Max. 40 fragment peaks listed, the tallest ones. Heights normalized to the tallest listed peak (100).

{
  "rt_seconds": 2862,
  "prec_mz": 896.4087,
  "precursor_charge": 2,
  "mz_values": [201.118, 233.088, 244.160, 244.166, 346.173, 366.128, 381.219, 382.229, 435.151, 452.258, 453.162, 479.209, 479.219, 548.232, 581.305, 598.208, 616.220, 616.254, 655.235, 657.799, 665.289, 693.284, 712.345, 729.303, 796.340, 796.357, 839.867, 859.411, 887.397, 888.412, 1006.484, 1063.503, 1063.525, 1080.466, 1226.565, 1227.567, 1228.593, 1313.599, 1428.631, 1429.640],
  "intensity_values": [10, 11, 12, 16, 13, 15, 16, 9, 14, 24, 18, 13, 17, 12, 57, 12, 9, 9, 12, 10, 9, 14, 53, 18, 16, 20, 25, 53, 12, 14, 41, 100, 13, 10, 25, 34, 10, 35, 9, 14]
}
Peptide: GVQLTDDGM(ox)FMEAHPK 0.75
Observed mass: 1790.803 Da
Identified fragments:
244.166	y2
381.219	y3
452.258	y4
581.305	y5
712.345	y6
859.411	y7
887.397	prec-H2O^2
1080.466	b10

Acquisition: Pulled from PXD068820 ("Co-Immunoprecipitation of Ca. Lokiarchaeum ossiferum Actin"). The sample derives from Candidatus Lokiarchaeum ossiferum. The enzyme used for digestion was trypsin. For these measurements the instrument was timsTOF HT.